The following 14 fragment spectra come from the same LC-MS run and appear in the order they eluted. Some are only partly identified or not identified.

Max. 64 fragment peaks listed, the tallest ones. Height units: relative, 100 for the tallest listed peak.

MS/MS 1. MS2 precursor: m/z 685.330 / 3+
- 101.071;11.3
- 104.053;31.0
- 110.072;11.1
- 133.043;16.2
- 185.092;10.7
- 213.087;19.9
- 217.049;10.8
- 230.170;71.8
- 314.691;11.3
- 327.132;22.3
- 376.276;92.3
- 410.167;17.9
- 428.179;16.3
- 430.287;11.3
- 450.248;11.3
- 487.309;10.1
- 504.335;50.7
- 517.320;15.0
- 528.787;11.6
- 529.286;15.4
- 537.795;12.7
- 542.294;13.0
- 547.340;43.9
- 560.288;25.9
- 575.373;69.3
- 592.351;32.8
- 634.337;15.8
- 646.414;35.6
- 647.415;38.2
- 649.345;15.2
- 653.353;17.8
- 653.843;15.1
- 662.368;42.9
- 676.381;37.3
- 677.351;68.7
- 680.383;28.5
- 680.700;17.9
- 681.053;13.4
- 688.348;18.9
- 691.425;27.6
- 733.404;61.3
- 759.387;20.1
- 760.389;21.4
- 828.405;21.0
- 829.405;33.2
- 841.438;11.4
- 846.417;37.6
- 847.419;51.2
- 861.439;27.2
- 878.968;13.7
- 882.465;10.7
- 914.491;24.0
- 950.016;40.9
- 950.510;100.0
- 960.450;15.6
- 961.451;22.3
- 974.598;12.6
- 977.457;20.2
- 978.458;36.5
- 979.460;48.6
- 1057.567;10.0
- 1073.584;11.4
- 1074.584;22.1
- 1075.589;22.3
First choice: [+229.1629]-SISC[+57.0215]PSC[+57.0215]N[+0.9840]GQADGNK[+229.1629], probability 95%
Assignments: y1 = 376.276, y3 = 547.340, y4 = 662.368, y5 = 733.404, b2 = 430.287, b3 = 517.320, b4 = 677.351, b6 = 861.439, Q immonium = 101.071, C(cam) immonium = 133.043, whole tag = 230.170

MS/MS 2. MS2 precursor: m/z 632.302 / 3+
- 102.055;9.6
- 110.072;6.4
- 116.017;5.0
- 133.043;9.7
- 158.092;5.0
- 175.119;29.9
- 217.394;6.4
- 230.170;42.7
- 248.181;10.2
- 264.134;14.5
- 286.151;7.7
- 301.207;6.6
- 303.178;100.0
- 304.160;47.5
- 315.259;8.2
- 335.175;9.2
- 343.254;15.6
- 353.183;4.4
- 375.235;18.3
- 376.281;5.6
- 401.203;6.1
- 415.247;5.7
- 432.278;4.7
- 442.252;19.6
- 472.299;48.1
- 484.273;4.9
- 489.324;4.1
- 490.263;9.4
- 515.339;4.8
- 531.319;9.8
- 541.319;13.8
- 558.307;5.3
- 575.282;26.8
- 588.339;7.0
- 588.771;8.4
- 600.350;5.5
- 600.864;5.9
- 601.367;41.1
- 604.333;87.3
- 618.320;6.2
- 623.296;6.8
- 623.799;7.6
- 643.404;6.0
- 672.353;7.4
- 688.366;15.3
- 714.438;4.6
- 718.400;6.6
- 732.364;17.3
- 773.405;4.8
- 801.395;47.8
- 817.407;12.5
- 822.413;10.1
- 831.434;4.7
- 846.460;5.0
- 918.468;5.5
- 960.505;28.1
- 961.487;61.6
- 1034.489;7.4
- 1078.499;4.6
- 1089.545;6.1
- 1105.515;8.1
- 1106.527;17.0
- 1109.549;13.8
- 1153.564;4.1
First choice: [+229.1629]-NAC[+57.0215]IEC[+57.0215]SVNQN[+0.9840]SIR, probability 98%
Assignments: y1 = 175.119, y3 = 375.235, y4 = 490.263, y5 = 618.320, y6 = 732.364, y7 = 831.434, y8 = 918.468, y9 = 1078.499, b2 = 415.247, b3 = 575.282, b4 = 688.366, b5 = 817.407, y1-NH3 = 158.092, E immonium = 102.055, C(cam) immonium = 133.043, whole tag = 230.170

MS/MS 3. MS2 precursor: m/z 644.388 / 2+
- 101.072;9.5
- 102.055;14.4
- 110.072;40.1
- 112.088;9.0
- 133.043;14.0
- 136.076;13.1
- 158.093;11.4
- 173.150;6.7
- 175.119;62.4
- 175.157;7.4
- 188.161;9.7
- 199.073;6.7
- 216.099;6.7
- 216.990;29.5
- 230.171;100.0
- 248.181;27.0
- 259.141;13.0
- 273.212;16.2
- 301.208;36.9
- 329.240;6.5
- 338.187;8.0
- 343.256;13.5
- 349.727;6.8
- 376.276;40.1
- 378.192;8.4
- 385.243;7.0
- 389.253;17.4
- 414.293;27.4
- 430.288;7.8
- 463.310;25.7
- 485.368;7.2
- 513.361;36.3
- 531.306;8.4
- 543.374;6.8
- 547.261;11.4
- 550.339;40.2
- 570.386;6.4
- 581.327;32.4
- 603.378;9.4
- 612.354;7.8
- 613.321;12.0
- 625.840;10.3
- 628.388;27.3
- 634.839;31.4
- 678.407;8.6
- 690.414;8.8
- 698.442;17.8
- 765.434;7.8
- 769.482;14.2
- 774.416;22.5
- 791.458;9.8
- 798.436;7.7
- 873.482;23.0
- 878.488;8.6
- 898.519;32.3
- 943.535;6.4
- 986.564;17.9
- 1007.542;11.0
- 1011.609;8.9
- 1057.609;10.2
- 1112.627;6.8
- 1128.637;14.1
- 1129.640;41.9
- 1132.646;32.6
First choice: [+229.1629]-ALVGQAELTR via the M+1 peak, probability 99%
Assignments: y1 = 175.119, y3 = 389.253, y7 = 774.416, y8 = 873.482, y9 = 986.564, b1 = 301.208, b2 = 414.293, b3 = 513.361, b4 = 570.386, b5 = 698.442, b6 = 769.482, b7 = 898.519, b8 = 1011.609, y1-NH3 = 158.093, y2-NH3 = 259.141, a1 = 273.212, a3 = 485.368, Q immonium = 101.072, E immonium = 102.055, R-NH3 immonium = 112.088, whole tag = 230.171

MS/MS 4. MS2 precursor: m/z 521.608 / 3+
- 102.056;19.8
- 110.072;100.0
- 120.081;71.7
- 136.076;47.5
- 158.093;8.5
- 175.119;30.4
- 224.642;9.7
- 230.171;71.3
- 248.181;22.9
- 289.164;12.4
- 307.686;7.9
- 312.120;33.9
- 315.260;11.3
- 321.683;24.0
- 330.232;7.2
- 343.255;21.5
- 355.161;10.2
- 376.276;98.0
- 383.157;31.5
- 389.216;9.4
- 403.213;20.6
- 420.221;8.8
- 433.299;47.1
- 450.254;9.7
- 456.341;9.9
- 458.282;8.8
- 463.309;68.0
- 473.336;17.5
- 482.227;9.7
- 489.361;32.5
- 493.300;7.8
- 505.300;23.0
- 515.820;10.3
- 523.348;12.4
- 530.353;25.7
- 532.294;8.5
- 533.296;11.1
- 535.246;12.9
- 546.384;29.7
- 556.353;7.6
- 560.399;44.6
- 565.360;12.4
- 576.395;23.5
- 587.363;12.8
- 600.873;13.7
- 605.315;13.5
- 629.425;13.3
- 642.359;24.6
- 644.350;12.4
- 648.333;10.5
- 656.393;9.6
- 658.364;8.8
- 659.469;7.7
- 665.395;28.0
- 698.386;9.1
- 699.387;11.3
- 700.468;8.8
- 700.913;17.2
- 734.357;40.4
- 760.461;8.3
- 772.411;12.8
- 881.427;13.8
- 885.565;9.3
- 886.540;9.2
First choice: [+229.1629]-LDEANAALDSASR via the M+1 peak, probability 90%
Assignments: y1 = 175.119, y4 = 420.221, y5 = 535.246, y6 = 648.333, b1 = 343.255, b2 = 458.282, b4 = 658.364, b5 = 772.411, y1-NH3 = 158.093, a1 = 315.260, E immonium = 102.056, whole tag = 230.171

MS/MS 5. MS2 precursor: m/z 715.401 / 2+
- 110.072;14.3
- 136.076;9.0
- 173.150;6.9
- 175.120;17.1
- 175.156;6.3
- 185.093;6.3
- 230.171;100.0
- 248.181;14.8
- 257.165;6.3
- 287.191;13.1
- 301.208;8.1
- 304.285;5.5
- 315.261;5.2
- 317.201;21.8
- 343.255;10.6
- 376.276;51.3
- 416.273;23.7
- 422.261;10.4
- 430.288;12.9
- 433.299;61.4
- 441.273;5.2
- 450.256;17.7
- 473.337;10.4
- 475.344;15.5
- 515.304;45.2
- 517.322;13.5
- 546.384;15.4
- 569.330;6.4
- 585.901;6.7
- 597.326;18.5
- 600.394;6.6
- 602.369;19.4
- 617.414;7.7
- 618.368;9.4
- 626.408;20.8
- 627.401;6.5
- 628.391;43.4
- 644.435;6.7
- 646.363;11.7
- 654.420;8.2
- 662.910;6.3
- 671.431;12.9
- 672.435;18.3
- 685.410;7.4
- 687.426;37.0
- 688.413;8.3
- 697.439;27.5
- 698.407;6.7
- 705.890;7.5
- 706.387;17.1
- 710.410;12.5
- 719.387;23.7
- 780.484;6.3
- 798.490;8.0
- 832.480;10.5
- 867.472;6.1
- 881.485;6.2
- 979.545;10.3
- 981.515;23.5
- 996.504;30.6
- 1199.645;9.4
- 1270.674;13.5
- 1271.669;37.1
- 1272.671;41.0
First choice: [+229.1629]-GYFLGNDGK[+229.1629] via the M+1 peak, probability 99%
Assignments: y1 = 376.276, y2 = 433.299, y5 = 719.387, y6 = 832.480, y7 = 979.545, b1 = 287.191, b2 = 450.256, b3 = 597.326, b4 = 710.410, b7 = 996.504, y2-NH3 = 416.273, a2 = 422.261, a3 = 569.330, precursor-H2O(2+) = 705.890, precursor-NH3(2+) = 706.387, Y immonium = 136.076, whole tag = 230.171

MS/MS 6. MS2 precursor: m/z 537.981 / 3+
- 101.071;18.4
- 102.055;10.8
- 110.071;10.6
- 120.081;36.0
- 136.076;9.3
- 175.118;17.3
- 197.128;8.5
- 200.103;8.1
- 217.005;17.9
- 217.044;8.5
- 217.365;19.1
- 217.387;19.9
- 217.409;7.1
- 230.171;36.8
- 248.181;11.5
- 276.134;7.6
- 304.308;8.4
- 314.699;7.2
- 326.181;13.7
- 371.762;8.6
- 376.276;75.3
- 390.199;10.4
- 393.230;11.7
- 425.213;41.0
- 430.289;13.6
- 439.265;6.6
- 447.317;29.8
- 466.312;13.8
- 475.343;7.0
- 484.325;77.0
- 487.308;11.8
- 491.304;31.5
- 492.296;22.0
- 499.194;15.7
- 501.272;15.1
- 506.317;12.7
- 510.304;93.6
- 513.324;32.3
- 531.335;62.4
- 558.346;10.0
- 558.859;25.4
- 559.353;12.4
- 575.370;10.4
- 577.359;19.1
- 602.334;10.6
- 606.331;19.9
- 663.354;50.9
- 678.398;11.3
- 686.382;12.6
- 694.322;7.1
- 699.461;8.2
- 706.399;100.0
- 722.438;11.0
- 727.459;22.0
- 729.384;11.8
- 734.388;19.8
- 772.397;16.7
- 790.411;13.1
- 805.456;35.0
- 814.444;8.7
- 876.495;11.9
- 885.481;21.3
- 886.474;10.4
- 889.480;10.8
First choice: [+229.1629]-SGIDSTVFQAK[+229.1629] via the M+1 peak, probability 99%
Assignments: y1 = 376.276, y2 = 447.317, y3 = 575.370, y4 = 722.438, b3 = 487.308, b4 = 602.334, b6 = 790.411, b7 = 889.480, y2-NH3 = 430.289, y3-NH3 = 558.346, b6-H2O = 772.397, Q immonium = 101.071, F immonium = 120.081, whole tag = 230.171, y3-NH3 iso1 = 559.353

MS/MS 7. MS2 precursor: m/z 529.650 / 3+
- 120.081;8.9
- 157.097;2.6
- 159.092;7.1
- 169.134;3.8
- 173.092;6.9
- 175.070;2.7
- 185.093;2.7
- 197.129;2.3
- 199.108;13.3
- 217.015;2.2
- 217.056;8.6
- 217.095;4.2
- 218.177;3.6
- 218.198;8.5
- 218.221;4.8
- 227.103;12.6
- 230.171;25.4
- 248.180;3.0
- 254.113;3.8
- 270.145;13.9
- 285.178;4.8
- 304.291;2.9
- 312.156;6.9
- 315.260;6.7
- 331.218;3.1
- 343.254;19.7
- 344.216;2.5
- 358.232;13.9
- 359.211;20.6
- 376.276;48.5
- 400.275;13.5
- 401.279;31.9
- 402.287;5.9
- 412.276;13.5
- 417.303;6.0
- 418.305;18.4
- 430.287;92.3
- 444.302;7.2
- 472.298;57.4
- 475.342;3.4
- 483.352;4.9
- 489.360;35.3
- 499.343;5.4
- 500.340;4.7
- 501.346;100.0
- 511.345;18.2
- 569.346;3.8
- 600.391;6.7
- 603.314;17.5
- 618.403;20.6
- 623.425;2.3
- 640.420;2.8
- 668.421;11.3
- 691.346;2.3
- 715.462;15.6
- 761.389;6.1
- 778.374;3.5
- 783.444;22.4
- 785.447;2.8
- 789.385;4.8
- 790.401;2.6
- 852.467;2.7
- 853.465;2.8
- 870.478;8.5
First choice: [+229.1629]-EIPVDSPELK[+229.1629] via the M+2 peak, probability 99%
Assignments: y1 = 376.276, y2 = 489.360, y3 = 618.403, y4 = 715.462, y4(2+) = 358.232, b1 = 359.211, b2 = 472.298, b3 = 569.346, b4 = 668.421, b5 = 783.444, b6 = 870.478, y3-H2O = 600.391, b6-H2O = 852.467, a1 = 331.218, a2 = 444.302, a4 = 640.420, int PVD = 312.156, whole tag = 230.171, b6-H2O iso1 = 853.465

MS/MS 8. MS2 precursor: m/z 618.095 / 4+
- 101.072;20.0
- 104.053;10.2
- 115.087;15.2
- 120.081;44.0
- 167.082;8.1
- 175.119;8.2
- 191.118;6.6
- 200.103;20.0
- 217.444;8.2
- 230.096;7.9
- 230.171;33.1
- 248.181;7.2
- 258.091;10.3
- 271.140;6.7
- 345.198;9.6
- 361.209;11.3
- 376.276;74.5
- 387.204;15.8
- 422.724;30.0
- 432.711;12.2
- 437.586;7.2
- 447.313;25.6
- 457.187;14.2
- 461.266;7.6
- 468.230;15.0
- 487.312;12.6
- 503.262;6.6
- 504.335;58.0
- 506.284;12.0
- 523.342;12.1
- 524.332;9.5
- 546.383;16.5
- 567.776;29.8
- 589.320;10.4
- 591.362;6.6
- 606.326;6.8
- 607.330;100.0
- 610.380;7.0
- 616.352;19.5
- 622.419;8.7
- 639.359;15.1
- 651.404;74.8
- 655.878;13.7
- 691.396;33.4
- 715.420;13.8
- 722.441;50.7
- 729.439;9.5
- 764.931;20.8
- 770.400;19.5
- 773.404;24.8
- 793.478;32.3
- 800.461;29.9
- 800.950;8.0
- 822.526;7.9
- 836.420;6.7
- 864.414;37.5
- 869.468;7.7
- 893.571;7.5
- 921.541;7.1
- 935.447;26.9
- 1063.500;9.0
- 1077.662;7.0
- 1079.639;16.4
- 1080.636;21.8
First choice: [+229.1629]-K[+229.1629]IHSQEEAFAVMDVLHR via the M+1 peak, probability 98%
Assignments: y1 = 175.119, y4 = 524.332, y5 = 639.359, y6 = 770.400, y7 = 869.468, b6(2+) = 591.362, b7(2+) = 655.878, b7(3+) = 437.586, b8(2+) = 691.396, b8(3+) = 461.266, b9(2+) = 764.931, Q immonium = 101.072, M immonium = 104.053, F immonium = 120.081, whole tag = 230.171

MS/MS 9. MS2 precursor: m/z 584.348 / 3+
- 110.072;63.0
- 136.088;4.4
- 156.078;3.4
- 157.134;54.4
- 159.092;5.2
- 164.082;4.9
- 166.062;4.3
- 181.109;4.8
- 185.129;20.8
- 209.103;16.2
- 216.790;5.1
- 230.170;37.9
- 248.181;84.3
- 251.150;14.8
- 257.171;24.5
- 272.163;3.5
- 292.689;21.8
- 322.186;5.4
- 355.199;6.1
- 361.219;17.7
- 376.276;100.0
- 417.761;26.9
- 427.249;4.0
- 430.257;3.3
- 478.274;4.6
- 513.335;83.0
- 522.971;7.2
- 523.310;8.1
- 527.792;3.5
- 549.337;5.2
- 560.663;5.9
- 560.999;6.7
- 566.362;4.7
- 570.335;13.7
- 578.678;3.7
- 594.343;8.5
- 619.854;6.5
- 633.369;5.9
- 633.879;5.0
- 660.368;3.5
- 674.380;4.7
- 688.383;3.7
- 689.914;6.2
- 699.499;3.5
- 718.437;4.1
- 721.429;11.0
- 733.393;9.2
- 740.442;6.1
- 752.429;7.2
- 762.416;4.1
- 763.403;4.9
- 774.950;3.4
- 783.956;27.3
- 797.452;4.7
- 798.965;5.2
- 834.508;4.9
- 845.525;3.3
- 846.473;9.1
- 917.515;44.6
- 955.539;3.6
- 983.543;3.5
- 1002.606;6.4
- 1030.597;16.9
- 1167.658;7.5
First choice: [+229.1629]-ALSTLSDLHAHK[+229.1629], probability 50%
Assignments: y1 = 376.276, y2 = 513.335, y2(2+) = 257.171, y3(2+) = 292.689, y4 = 721.429, y4(2+) = 361.219, y5 = 834.508, y5(2+) = 417.761, b7 = 917.515, b8 = 1030.597, b9 = 1167.658, b10(2+) = 619.854, b11(2+) = 688.383, y3-H2O = 566.362, y10-H2O(2+) = 660.368, a8 = 1002.606, int HA-CO = 181.109, int HA = 209.103, int LH = 251.150, int LHA = 322.186, H immonium = 110.072, whole tag = 230.170

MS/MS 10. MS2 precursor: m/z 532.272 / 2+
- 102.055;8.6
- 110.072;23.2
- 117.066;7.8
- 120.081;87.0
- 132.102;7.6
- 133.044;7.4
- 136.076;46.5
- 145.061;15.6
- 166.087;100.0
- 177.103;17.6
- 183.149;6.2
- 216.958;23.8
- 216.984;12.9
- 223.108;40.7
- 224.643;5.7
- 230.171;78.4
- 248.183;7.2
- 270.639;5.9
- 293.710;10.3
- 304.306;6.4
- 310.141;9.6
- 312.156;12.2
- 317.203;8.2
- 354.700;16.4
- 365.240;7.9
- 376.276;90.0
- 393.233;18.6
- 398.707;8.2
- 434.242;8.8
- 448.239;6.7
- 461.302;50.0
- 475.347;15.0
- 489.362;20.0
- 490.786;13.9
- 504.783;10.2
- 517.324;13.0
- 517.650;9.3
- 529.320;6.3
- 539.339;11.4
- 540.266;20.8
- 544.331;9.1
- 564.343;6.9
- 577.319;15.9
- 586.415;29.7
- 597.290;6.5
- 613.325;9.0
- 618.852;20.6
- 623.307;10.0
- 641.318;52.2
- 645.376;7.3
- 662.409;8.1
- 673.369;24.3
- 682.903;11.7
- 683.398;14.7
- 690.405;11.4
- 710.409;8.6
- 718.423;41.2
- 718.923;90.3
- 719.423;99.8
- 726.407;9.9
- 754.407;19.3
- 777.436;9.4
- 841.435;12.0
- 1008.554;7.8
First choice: [+229.1629]-YM[+15.9949]TISGF, probability 99%
Assignments: y1 = 166.087, y2 = 223.108, y3 = 310.141, b1 = 393.233, b2 = 540.266, b3 = 641.318, b4 = 754.407, b5 = 841.435, b3-CH4SO = 577.319, b3-H2O = 623.307, b4-CH4SO = 690.405, b5-CH4SO = 777.436, a1 = 365.240, a3 = 613.325, a4 = 726.407, F immonium = 120.081, Y immonium = 136.076, whole tag = 230.171

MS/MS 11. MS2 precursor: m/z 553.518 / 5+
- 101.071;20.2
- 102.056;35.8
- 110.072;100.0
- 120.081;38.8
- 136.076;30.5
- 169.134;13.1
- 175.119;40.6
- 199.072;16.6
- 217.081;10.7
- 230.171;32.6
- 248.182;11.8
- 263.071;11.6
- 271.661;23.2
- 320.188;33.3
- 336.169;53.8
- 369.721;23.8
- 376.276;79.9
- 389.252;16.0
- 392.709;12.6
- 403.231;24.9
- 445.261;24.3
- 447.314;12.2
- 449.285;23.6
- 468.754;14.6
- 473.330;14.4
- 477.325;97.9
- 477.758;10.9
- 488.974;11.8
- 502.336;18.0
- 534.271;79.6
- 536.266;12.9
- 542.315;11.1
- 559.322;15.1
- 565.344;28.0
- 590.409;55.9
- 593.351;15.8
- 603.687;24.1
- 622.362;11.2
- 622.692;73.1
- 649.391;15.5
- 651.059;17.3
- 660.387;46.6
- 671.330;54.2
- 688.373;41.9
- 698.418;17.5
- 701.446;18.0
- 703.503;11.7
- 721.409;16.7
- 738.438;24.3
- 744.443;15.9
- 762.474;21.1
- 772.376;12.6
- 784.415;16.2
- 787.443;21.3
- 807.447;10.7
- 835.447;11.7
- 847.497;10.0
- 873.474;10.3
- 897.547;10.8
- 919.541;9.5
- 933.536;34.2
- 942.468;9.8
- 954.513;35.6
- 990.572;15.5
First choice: [+229.1629]-K[+229.1629]DK[+229.1629]ELYTQN[+0.9840]GILHMLDR via the M+1 peak, probability 90%
Assignments: y1 = 175.119, y3 = 403.231, y4 = 534.271, y5 = 671.330, y5(2+) = 336.169, y6 = 784.415, y6(2+) = 392.709, y8 = 954.513, b6(3+) = 488.974, b8(3+) = 565.344, b9(3+) = 603.687, b10(2+) = 933.536, b10(3+) = 622.692, b11(3+) = 660.387, b14(3+) = 787.443, y8-H2O(2+) = 468.754, Q immonium = 101.071, E immonium = 102.056, H immonium = 110.072, Y immonium = 136.076, whole tag = 230.171

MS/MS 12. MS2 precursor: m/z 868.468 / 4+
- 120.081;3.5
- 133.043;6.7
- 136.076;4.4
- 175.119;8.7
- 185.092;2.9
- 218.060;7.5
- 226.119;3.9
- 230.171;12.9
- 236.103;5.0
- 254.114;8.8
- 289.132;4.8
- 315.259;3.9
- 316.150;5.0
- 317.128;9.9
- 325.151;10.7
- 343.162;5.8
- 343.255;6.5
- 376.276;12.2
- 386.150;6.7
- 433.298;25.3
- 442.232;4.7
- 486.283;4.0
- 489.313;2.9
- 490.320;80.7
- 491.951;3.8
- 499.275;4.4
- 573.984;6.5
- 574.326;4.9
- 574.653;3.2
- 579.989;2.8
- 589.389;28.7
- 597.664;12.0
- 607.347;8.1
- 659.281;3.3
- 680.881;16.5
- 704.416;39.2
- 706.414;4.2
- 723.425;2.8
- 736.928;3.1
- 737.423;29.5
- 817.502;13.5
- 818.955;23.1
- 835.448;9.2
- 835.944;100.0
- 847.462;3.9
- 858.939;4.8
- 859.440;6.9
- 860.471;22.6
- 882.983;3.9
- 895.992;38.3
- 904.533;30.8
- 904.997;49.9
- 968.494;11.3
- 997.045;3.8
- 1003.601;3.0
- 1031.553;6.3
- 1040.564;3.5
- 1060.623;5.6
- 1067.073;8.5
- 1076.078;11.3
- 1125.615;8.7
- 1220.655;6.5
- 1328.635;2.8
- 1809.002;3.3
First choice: [+229.1629]-GPDK[+229.1629]DIEFIYTAPSSAVC[+57.0215]GVSLDVGGK[+229.1629] via the M+1 peak, probability 99%
Assignments: y1 = 376.276, y2 = 433.298, y3 = 490.320, y4 = 589.389, y5 = 704.416, y6 = 817.502, y7 = 904.533, y8 = 1003.601, y9 = 1060.623, y10 = 1220.655, b3 = 499.275, b5(2+) = 486.283, b7(2+) = 607.347, b8(2+) = 680.881, b9(2+) = 737.423, b10(2+) = 818.955, b12 = 1809.002, b12(2+) = 904.997, b14(2+) = 997.045, b15(2+) = 1040.564, b16(2+) = 1076.078, b17(2+) = 1125.615, b11-H2O(2+) = 860.471, b12-H2O(2+) = 895.992, b15-H2O(2+) = 1031.553, b16-H2O(2+) = 1067.073, int PS = 185.092, int C[+57.0215]G = 218.060, int SLD = 316.150, int VC[+57.0215]G = 317.128, int APSS = 343.162, int PSSAV = 442.232, F immonium = 120.081, C(cam) immonium = 133.043, Y immonium = 136.076, whole tag = 230.171

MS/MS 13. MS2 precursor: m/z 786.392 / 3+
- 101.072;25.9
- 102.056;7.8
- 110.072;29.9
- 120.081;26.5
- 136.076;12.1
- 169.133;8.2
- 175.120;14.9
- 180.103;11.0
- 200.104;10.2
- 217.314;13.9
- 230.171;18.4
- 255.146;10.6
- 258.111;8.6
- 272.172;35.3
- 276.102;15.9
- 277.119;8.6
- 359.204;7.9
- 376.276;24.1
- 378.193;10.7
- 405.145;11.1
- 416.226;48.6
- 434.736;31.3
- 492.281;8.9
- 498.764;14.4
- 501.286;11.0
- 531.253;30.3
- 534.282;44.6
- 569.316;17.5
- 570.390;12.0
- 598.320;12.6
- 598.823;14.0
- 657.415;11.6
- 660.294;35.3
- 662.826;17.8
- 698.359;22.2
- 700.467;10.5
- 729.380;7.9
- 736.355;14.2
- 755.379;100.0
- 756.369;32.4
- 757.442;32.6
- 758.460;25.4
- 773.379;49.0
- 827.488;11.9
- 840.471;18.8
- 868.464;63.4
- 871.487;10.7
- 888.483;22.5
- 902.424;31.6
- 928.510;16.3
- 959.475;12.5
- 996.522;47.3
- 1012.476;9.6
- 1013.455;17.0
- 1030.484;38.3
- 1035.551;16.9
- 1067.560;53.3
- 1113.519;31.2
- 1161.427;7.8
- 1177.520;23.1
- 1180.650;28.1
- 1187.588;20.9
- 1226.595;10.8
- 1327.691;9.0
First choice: [+229.1629]-D[-18.0106]LEEGIQALM[+15.9949]QELEDGSPR, probability 55%; [+229.1629]-DLE[-18.0106]EGIQALM[+15.9949]QELEDGSPR, probability 35%
Assignments (first sequence): y1 = 175.120, y2 = 272.172, y3 = 359.204, y4 = 416.226, y5 = 531.253, y6 = 660.294, y7 = 773.379, y8 = 902.424, y9 = 1030.484, y10 = 1177.520, b3 = 569.316, b4 = 698.359, b5 = 755.379, b6 = 868.464, b7 = 996.522, b8 = 1067.560, b9 = 1180.650, b10 = 1327.691, y2-NH3 = 255.146, y4-NH3(2+) = 200.104, y7-H2O(2+) = 378.193, y9-H2O = 1012.476, y9-NH3 = 1013.455, y10-CH4SO = 1113.519, a6 = 840.471, int QE = 258.111, int M[+15.9949]Q = 276.102, int M[+15.9949]QE = 405.145, Q immonium = 101.072, E immonium = 102.056, whole tag = 230.171

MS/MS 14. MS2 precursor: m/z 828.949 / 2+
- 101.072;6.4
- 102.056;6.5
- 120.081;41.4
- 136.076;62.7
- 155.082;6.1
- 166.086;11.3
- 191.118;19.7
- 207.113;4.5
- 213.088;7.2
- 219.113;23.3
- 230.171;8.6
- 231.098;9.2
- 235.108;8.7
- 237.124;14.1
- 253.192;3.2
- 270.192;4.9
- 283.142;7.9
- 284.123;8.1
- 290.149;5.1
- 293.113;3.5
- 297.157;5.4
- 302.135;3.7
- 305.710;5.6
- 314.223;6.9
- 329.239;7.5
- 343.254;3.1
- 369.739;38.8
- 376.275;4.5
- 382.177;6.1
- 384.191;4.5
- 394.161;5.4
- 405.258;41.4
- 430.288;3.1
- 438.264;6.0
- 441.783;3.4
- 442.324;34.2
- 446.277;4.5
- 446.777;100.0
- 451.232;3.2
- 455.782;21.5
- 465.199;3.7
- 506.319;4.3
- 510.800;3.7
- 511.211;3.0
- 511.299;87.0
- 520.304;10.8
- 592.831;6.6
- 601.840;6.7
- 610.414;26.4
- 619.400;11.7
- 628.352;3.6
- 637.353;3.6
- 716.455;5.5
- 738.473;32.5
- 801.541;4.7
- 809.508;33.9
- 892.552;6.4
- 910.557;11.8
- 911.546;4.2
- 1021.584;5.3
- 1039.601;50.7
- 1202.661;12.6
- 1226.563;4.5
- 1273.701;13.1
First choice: [+229.1629]-VLPAQATEYAFAF, probability 99%
Assignments: y1 = 166.086, y2 = 237.124, y3 = 384.191, b1 = 329.239, b2 = 442.324, b4 = 610.414, b5 = 738.473, b6 = 809.508, b7 = 910.557, b8 = 1039.601, b9 = 1202.661, b10 = 1273.701, y2-H2O = 219.113, b7-H2O = 892.552, b8-H2O = 1021.584, int ATE-H2O = 284.123, int AFA = 290.149, int PAQ = 297.157, int ATE = 302.135, int YAF = 382.177, int TEY = 394.161, int ATEY = 465.199, Q immonium = 101.072, E immonium = 102.056, F immonium = 120.081, Y immonium = 136.076, whole tag = 230.171

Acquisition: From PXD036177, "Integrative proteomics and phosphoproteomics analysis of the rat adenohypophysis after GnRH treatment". Taxon: Rattus norvegicus. Sample details: material: adenohypophysis; multiplexed conditions: negative control and GnRH (gonadorelin) treated. The protease here was trypsin. Which instrument and fragmentation? Q Exactive HF and HCD.